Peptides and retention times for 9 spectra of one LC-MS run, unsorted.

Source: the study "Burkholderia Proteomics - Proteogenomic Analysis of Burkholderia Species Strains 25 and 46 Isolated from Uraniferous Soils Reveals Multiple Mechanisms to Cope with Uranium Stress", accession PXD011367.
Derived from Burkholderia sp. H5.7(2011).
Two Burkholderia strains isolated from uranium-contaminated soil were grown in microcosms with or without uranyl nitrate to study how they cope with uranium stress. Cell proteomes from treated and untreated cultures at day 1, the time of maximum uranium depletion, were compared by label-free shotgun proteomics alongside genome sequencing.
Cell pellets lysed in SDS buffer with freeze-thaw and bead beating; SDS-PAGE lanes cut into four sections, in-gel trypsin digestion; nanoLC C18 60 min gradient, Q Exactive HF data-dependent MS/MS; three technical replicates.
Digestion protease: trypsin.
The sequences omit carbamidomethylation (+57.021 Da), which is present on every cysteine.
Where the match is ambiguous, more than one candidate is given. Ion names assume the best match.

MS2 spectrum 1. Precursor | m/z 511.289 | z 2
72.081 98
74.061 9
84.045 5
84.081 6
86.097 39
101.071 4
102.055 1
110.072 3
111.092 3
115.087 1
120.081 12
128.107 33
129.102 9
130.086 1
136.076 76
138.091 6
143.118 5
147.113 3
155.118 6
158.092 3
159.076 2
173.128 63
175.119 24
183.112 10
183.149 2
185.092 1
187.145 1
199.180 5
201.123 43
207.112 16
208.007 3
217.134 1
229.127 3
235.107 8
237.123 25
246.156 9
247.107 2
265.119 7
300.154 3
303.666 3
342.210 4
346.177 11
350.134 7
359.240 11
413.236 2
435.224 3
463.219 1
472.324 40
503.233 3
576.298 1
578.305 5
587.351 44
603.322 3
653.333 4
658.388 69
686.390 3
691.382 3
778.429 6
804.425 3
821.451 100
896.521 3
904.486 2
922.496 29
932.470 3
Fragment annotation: 175.119: y1, 246.156: y2, 359.240: y3, 472.324: y4, 587.351: y5, 658.388: y6, 821.451: y7, 922.496: y8, 201.123: b2, 435.224: b4, 158.092: y1-NH3, 229.127: y2-NH3, 342.210: y3-NH3, 804.425: y7-NH3, 904.486: y8-H2O, 183.112: b2-H2O, 346.177: b3-H2O, 173.128: a2, 207.112: internal YA-CO, 235.107: internal YA, 237.123: internal TY-CO, 247.107: internal TY-H2O, 265.119: internal TY, 300.154: internal ADL, 350.134: internal YAD, 413.236: internal ADLL, 463.219: internal YADL, 72.081: V immonium, 74.061: T immonium, 86.097: L/I immonium, 136.076: Y immonium
ID: VTYADLLAR 99%
Eluted at 39.5 min

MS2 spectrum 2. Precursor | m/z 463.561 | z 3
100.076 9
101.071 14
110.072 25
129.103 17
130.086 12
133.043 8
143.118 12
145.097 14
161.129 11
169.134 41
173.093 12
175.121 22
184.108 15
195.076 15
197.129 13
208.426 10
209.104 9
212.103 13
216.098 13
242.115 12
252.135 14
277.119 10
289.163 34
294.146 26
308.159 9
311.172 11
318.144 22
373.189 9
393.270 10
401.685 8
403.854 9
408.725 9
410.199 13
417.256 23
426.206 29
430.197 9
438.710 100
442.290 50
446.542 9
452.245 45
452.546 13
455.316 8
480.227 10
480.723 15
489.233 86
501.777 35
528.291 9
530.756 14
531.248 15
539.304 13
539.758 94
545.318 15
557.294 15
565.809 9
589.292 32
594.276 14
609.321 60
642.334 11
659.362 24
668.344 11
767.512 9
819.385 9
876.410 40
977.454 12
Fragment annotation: 175.121: y1, 289.163: y2, 417.256: y3, 545.318: y4, 659.362: y5, 819.385: y6, 410.199: y6²⁺, 876.410: y7, 438.710: y7²⁺, 977.454: y8, 489.233: y8²⁺, 539.758: y9²⁺, 589.292: y10²⁺, 212.103: b2, 311.172: b3, 528.291: y4-NH3, 642.334: y5-NH3, 401.685: y6-NH3²⁺, 430.197: y7-NH3²⁺, 480.227: y8-H2O²⁺, 480.723: y8-NH3²⁺, 530.756: y9-H2O²⁺, 531.248: y9-NH3²⁺, 195.076: b2-NH3, 294.146: b3-NH3, 184.108: a2, 169.134: internal PV-CO, 197.129: internal PV, 101.071: Q immonium, 133.043: C(cam) immonium
ID: NPVTTGCNQKNR 99%
Eluted at 16.6 min

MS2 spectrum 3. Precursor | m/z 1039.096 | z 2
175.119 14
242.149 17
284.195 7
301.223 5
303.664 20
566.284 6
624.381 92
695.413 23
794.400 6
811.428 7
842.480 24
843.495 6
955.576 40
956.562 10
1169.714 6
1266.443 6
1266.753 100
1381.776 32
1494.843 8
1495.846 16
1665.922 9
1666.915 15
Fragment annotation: 175.119: y1, 624.381: y6, 695.413: y7, 842.480: y8, 955.576: y9, 1169.714: y11, 1266.753: y12, 1381.776: y13, 1494.843: y14, 1665.922: y16, 284.195: b3, 811.428: b8, 566.284: b6-NH3, 794.400: b8-NH3, 242.149: internal LQ, 1666.915: y16 iso1
ID: VALQGNLDPTILFAPPAAIR 99%
Eluted at 53.7 min

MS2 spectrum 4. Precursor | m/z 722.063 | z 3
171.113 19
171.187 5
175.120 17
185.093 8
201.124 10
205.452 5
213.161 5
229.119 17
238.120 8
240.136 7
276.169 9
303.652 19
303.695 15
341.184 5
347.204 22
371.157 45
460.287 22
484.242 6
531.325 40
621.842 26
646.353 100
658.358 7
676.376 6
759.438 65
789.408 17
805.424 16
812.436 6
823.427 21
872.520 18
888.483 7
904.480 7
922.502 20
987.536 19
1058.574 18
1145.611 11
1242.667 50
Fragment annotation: 175.120: y1, 276.169: y2, 347.204: y3, 460.287: y4, 531.325: y5, 646.353: y6, 759.438: y7, 872.520: y8, 987.536: y9, 1058.574: y10, 1145.611: y11, 1242.667: y12, 621.842: y12²⁺, 171.113: b2, 676.376: b7, 823.427: b8, 922.502: b9, 658.358: b7-H2O, 805.424: b8-H2O, 904.480: b9-H2O, 185.093: internal PS, 201.124: internal VT, 229.119: internal DL, 371.157: internal PSAD, 484.242: internal PSADL
ID: AVTGSLFFVPSADLLDALATR 99%
Eluted at 58.2 min

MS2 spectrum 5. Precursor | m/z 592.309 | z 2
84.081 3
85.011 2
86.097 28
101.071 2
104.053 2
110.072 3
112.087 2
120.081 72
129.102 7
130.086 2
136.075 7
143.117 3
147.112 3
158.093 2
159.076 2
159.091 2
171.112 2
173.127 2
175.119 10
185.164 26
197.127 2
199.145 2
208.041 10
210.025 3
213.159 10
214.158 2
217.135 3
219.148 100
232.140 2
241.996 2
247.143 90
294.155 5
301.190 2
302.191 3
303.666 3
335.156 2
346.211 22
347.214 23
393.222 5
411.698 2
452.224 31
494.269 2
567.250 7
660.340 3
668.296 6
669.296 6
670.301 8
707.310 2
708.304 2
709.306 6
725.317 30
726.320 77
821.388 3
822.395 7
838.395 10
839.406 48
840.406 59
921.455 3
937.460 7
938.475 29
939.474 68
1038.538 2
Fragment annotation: 175.119: y1, 232.140: y2, 452.224: y4, 567.250: y5, 668.296: y6, 725.317: y7, 838.395: y8, 937.460: y9, 247.143: b2, 346.211: b3, 158.093: y1-NH3, 707.310: y7-H2O, 219.148: a2, 143.117: internal LG-CO, 159.076: internal GT, 171.112: internal LG, 185.164: internal VL-CO, 199.145: internal VV, 213.159: internal VL, 86.097: L/I immonium, 112.087: R-NH3 immonium, 120.081: F immonium, 136.075: Y immonium
ID: FVVLGTDGYGR 99%
Eluted at 38.5 min

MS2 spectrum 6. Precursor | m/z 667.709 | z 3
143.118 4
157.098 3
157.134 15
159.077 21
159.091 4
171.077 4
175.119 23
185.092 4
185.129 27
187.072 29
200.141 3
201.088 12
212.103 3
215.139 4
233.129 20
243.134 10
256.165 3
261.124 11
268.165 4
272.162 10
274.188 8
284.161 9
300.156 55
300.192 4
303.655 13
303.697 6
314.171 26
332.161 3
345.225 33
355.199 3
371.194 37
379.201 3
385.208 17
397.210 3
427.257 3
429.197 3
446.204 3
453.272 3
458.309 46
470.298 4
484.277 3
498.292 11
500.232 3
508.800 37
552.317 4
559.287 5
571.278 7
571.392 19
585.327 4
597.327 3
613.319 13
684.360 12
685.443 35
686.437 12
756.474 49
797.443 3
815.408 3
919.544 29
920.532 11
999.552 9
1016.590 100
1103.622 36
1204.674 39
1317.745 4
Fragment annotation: 175.119: y1, 274.188: y2, 345.225: y3, 458.309: y4, 571.392: y5, 685.443: y6, 756.474: y7, 919.544: y8, 1016.590: y9, 508.800: y9²⁺, 1103.622: y10, 552.317: y10²⁺, 1204.674: y11, 1317.745: y12, 187.072: b2, 300.156: b3, 371.194: b4, 484.277: b5, 613.319: b6, 684.360: b7, 797.443: b8, 159.077: a2, 272.162: a3, 585.327: a6, 157.098: internal SP-CO, 157.134: internal AI-CO, 185.092: internal SP, 185.129: internal AI, 201.088: internal EA, 215.139: internal LT, 233.129: internal PY-CO, 243.134: internal LE, 256.165: internal AIA, 261.124: internal PY, 314.171: internal ALE, 332.161: internal PYA, 385.208: internal ALEA, 427.257: internal IALE, 446.204: internal PYAN, 559.287: internal PYANL
ID: DAIALEALTSPYANLIAVR 99%
Eluted at 55.8 min

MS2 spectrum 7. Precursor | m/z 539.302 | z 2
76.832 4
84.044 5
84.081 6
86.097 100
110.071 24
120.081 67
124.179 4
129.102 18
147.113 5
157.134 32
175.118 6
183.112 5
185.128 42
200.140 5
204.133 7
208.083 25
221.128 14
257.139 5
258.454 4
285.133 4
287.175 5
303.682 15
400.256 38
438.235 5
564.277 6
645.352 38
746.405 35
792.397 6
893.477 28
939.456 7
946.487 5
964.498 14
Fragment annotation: 147.113: y1, 204.133: y2, 400.256: y4, 645.352: y7, 746.405: y8, 893.477: y9, 964.498: y10, 185.128: b2, 129.102: y1-H2O, 438.235: y9-H2O²⁺, 946.487: y10-H2O, 157.134: a2, 84.081: K-NH3 immonium, 86.097: L/I immonium, 120.081: F immonium
ID: IAFTGSTPVGK 99%
Eluted at 31.6 min

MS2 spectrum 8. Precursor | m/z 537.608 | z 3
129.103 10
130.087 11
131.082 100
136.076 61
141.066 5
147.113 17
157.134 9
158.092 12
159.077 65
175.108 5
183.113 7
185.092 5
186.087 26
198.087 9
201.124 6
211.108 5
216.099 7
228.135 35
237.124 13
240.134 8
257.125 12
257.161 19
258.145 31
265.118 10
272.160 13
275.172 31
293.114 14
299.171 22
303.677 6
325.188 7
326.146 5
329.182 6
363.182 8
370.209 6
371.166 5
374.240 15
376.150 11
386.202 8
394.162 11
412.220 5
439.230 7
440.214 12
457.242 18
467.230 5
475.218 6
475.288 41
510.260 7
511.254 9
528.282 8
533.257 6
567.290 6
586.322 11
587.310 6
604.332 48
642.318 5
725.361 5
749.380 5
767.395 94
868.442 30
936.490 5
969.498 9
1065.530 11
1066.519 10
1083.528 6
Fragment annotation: 147.113: y1, 275.172: y2, 374.240: y3, 475.288: y4, 604.332: y5, 767.395: y6, 868.442: y7, 969.498: y8, 1083.528: y9, 159.077: b2, 272.160: b3, 386.202: b4, 457.242: b5, 528.282: b6, 642.318: b7, 129.103: y1-H2O, 130.087: y1-NH3, 257.161: y2-H2O, 258.145: y2-NH3, 586.322: y5-H2O, 587.310: y5-NH3, 749.380: y6-H2O, 1065.530: y9-H2O, 141.066: b2-H2O, 439.230: b5-H2O, 440.214: b5-NH3, 511.254: b6-NH3, 725.361: b8-H2O, 131.082: a2, 158.092: internal NA-CO, 183.113: internal TV-H2O, 186.087: internal NA, 198.087: internal NT-H2O, 201.124: internal TV, 216.099: internal NT, 228.135: internal LN, 237.124: internal TY-CO, 257.125: internal NAA, 265.118: internal TY, 293.114: internal YE, 299.171: internal ALN, 329.182: internal TVQ, 370.209: internal ALNA, 371.166: internal NAAN, 376.150: internal TYE-H2O, 394.162: internal TYE, 136.076: Y immonium
ID: SALNAANTTYETVQK 99%
Eluted at 30.5 min

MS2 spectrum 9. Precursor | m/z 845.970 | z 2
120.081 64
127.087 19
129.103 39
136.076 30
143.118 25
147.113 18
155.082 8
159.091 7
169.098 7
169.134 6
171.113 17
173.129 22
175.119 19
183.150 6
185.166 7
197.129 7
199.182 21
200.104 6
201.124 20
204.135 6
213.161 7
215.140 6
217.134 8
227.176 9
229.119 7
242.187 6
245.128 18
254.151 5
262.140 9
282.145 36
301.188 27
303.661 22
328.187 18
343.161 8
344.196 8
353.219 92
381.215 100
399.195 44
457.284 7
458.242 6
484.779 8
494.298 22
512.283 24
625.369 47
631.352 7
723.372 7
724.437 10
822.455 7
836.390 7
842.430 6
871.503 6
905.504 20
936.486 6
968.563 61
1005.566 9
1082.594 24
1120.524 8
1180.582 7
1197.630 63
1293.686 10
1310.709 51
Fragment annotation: 147.113: y1, 262.140: y2, 399.195: y3, 512.283: y4, 625.369: y5, 724.437: y6, 871.503: y7, 968.563: y8, 484.779: y8²⁺, 1082.594: y9, 1197.630: y10, 1310.709: y11, 282.145: b3, 381.215: b4, 494.298: b5, 723.372: b7, 129.103: y1-H2O, 1293.686: y11-NH3, 254.151: a3, 353.219: a4, 143.118: internal VA-CO, 171.113: internal VA, 185.166: internal VL-CO, 199.182: internal LL-CO, 201.124: internal LD-CO, 213.161: internal VL, 217.134: internal PF-CO, 227.176: internal LL, 229.119: internal LD, 245.128: internal PF, 328.187: internal VLD, 343.161: internal LDN, 344.196: internal PFV, 457.284: internal PFVL, 458.242: internal NPFV, 120.081: F immonium
ID: [Gln->pyro-Glu]-QVAVLDNPFVLLHDK 90%
Eluted at 54.1 min